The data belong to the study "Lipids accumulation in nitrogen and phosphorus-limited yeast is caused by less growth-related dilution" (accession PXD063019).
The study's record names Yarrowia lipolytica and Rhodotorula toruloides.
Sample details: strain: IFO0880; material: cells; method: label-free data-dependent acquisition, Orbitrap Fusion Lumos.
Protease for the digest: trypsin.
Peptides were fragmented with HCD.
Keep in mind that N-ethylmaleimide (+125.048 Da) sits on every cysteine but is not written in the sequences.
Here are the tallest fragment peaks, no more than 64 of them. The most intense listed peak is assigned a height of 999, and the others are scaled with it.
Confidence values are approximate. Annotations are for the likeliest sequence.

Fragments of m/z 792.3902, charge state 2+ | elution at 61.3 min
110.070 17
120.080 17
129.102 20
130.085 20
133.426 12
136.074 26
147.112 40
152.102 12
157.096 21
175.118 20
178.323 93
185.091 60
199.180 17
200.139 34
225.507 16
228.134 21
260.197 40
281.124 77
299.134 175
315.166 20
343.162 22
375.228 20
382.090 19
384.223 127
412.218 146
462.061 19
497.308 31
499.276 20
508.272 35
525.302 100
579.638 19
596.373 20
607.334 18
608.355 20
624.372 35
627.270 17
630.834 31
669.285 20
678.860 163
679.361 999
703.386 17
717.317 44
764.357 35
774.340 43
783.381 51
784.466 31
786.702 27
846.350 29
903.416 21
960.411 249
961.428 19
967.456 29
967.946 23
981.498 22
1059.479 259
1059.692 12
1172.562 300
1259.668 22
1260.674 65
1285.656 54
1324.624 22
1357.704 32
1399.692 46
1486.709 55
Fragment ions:
- y1, 147.112
- y2, 260.197
- y3, 375.228
- y5, 717.317
- y6, 846.350
- y7, 960.411
- y8, 1059.479
- y9, 1172.562
- y10, 1285.656
- y11, 1399.692
- y12, 1486.709
- b2, 185.091
- b3, 299.134
- b4, 412.218
- b5, 525.302
- b6, 624.372
- b9, 981.498
- y1-H2O, 129.102
- y1-NH3, 130.085
- b3-H2O, 281.124
- b5-NH3, 508.272
- b6-NH3, 607.334
- a2, 157.096
- a4, 384.223
- a5, 497.308
- a6, 596.373
- p-H2O 2+, 783.381
- NI-CO internal, 200.139
- NI internal, 228.134
- SNI internal, 315.166
- VNE internal, 343.162
Interpretation: PSNILVNENCDLK
Match probability: 0.99
Next best: none found
Modified residues: only the fixed ones; Precursor error: -0.2 ppm; Share of listed intensity explained: 53%; Bonds covered: 12 of 12; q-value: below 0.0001; Precursor neutral mass: 1582.766 Da